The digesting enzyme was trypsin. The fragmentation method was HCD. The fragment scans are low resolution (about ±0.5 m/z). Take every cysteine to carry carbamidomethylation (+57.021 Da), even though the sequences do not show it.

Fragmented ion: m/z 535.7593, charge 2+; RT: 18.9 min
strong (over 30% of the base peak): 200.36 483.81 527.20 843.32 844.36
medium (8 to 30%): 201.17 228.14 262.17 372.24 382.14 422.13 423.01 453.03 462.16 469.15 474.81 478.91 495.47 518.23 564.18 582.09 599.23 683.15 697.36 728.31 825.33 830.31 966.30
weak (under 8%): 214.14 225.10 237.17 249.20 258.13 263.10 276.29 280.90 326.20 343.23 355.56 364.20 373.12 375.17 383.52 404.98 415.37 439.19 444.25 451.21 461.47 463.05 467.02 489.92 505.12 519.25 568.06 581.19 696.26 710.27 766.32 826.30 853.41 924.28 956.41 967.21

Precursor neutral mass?
Applying (m/z − 1.00728) × 2 yields 1069.504 Da.

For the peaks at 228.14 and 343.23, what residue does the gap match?
Spacing 115.09 -> aspartate (D), residue mass 115.03.

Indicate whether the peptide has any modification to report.
No.

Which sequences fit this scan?
NIDEHSLDK
Confidence: firm

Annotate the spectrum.
- b2, 228.14
- y2, 262.17
- b3-NH3, 326.20
- b3, 343.23
- y3, 375.17
- y7 2+, 422.13
- y4, 462.16
- y4 isotope, 463.05
- y8 2+, 478.91
- y5, 599.23
- b6, 696.26
- y6-H2O, 710.27
- y6, 728.31
- y7-H2O, 825.33
- y7, 843.32
- y7 isotope, 844.36
- b8, 924.28
- y8, 956.41